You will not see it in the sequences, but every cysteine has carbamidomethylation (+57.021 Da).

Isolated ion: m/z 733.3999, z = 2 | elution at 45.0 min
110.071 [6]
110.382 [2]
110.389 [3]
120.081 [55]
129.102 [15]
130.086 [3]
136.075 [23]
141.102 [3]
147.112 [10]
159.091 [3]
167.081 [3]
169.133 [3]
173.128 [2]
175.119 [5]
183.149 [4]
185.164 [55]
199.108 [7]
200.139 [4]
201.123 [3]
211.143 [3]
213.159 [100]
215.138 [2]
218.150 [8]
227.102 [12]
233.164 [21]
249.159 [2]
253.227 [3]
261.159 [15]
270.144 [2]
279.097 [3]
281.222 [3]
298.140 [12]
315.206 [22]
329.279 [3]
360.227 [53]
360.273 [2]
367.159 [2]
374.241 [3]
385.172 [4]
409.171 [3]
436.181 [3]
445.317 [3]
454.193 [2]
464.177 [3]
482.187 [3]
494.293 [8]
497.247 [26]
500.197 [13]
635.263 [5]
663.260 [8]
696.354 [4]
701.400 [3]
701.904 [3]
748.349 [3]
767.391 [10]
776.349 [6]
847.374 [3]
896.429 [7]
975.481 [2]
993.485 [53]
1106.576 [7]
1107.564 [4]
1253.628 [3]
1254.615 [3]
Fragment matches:
- imm. F, 120.081
- y1-H2O, 129.102
- y1-NH3, 130.086
- imm. Y, 136.075
- y1, 147.112
- int LP-CO, 183.149
- a2, 185.164
- int PE-CO, 199.108
- y2-H2O, 200.139
- y2-NH3, 201.123
- int LP, 211.143
- b2, 213.159
- y2, 218.150
- int PE, 227.102
- int LF-CO, 233.164
- int LF, 261.159
- int DY, 279.097
- int PEA, 298.140
- b3, 360.227
- int LFL, 374.241
- int PEAS, 385.172
- y4, 494.293
- y9^2+, 497.247
- int PEASD, 500.197
- int PEASDY, 663.260
- y6, 696.354
- y7, 767.391
- y8, 896.429
- y9-H2O, 975.481
- y9, 993.485
- y10, 1106.576
- y11, 1253.628
Ranked matches:
  VLFLPEASDYIAK (confidence 99%)
Mods: none | Bonds covered: 9 of 12 | Protein: Hydrolase (DASC09_030040, A0AAV5QLS4) | Observed mass: 1464.785 Da | Order taken from the database: V1-L2, S8-D9, Y10-I11

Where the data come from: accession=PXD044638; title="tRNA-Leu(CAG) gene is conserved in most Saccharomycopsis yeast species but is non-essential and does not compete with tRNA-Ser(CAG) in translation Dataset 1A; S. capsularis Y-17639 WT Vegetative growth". Sample source (organism): Saccharomycopsis capsularis. Sample details: strain: NRRL Y-17639; genotype: wild type; material: cells; medium: YPD agar; time: vegetative growth, 3 days. Proteolysis was carried out with trypsin. How were the spectra acquired? On Q Exactive, using HCD.